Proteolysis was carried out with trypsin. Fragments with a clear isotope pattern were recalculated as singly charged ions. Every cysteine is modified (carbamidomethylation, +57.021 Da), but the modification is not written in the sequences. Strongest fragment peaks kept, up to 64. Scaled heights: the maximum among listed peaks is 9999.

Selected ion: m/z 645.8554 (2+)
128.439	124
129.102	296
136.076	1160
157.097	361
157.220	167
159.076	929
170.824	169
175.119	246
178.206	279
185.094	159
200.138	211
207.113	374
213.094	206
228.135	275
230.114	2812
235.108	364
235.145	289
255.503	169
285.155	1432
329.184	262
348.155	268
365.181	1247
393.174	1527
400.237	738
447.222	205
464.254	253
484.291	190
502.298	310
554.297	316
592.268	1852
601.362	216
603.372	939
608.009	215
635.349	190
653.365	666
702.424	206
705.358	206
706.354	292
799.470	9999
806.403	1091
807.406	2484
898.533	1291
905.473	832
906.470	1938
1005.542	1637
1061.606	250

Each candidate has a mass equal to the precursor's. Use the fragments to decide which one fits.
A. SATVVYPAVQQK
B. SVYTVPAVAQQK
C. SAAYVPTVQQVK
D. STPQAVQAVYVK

Best fit: C
Matched b and y ion counts: 2 for A, 0 for B, 10 for C and 0 for D.

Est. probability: 99%
Fragment assignments:
ion	m/z
y1-H2O	129.102
imm(Y)	136.076
b2	159.076
int VQ-CO	200.138
int AY-CO	207.113
int VQ	228.135
b3	230.114
int AY	235.108
int TVQ	329.184
a4	365.181
b4	393.174
y7^2	400.237
y4-H2O	484.291
y4	502.298
int PTVQQ	554.297
y5	601.362
int PTVQQV	653.365
y6	702.424
y7	799.470
y8	898.533
y9	1061.606